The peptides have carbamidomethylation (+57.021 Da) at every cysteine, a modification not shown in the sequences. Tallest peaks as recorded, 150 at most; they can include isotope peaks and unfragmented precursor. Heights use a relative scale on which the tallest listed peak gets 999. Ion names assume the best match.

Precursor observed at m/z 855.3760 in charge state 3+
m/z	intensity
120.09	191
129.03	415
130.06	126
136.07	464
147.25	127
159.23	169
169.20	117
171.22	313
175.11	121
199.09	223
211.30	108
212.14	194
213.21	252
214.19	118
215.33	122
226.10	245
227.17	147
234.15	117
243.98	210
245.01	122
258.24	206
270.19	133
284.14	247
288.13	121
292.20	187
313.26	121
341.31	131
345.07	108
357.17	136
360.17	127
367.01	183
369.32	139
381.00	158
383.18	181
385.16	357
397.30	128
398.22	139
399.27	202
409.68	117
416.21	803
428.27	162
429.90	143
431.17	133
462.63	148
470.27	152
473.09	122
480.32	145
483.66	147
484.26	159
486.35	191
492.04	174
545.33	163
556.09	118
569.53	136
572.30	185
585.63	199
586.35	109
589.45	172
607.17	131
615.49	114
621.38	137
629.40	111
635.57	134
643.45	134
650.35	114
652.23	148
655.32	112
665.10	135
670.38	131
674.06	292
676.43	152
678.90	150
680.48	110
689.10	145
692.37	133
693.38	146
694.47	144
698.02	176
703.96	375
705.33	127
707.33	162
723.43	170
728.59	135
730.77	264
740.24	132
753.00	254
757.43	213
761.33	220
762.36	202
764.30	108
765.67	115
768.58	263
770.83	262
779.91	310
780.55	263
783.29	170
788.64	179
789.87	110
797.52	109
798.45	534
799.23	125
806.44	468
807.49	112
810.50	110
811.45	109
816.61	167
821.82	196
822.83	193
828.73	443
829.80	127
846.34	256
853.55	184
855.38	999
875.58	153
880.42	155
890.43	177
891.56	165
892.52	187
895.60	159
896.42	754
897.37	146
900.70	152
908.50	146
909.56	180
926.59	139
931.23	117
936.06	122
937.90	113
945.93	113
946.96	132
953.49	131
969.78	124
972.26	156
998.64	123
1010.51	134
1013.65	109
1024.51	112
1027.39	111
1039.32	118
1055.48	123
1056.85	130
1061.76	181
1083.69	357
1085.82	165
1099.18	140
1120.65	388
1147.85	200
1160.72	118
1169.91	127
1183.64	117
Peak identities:
175.11	y1 +R
416.21	y4 +PGS
896.42	y8
1024.51	y9 +K
780.55	y13++
828.73	y14++ +P
937.90	y16++ +AF
1183.64	y21++
199.09	b2 +TP
270.19	b3 +A
385.16	b4 +D
761.33	b8
908.50	b9 +F
770.83	b14++
398.22	y4-H2O
572.30	y6-H3PO4
652.23	y6-H2O
798.45	y8-H3PO4
674.06	y12-H3PO4++
890.43	b9-H2O
171.22	a2
120.09	Imm-F
136.07	Imm-Y
897.37	y8 isotope
Candidate peptides:
1) TPADTGFAFPDWAYKPESS(ph)PGSR (prob. 75%)
2) TPADTGFAFPDWAYKPES(ph)SPGSR (prob. 20%)
Localization is not certain.
Source protein: ETS domain-containing transcription factor ERF (ERF, P50548)
Position in protein: 3-25
Organism: Homo sapiens
Neutral mass: 2563.106 Da

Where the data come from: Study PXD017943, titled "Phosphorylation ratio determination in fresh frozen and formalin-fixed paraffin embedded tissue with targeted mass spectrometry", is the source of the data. Derived from Homo sapiens. Recorded for this sample: material: fresh frozen brain tissue; clinical group: glioblastoma multiforme. Spectra were acquired on Orbitrap Fusion Lumos. Low-resolution MS/MS; allow 0.5 m/z on fragment masses.